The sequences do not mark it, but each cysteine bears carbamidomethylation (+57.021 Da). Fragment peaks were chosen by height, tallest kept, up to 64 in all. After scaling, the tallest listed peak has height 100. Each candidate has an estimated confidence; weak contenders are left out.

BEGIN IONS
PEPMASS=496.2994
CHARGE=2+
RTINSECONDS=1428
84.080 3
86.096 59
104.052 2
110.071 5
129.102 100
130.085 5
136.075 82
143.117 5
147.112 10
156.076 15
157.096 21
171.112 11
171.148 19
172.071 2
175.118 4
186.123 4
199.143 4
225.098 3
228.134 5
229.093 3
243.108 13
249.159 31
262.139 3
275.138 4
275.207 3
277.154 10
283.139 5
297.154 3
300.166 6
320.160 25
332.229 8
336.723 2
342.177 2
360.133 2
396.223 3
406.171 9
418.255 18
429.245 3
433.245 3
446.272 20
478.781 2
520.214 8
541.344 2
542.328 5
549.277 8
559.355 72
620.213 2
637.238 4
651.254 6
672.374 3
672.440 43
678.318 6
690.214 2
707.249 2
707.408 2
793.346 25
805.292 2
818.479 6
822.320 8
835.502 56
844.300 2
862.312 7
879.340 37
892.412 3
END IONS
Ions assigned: [(147.11, "y1"), (275.21, "y2"), (332.23, "y3"), (446.27, "y4"), (559.36, "y5"), (672.44, "y6"), (336.72, "y6++"), (835.50, "y7"), (418.26, "y7++"), (157.10, "b2"), (320.16, "b3"), (433.25, "b4"), (130.09, "y1-NH3"), (429.25, "y4-NH3"), (542.33, "y5-NH3"), (818.48, "y7-NH3"), (129.10, "a2"), (172.07, "internal NG"), (186.12, "internal GK"), (228.13, "internal IN"), (249.16, "internal YI-CO"), (277.15, "internal YI"), (300.17, "internal NGK"), (84.08, "imm(K-NH3)"), (86.10, "imm(L/I)"), (136.08, "imm(Y)")]
Assignment: GVYIINGKK
Confidence: high
Also possible: none
Chemical formula: C46H78N12O12
Theoretical neutral mass: 990.5862 Da
Precursor error: -2.0 ppm
Matched intensity: 71%
Bond coverage: 7 of 8
Order not shown by the fragments: G1-V2
Probable co-eluting peptide: VVDEGGYPR (2+, m/z 496.24): y1 175.12, b2 199.14, y5 549.28, y6 678.32, y7 793.35, y8 892.41

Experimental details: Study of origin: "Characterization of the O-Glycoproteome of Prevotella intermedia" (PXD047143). The sample was sourced from Prevotella intermedia ATCC 25611 = DSM 20706. Experimental condition: strain: ATCC 25611. The peptides come from proteins digested with trypsin. The data come from Orbitrap Fusion Lumos.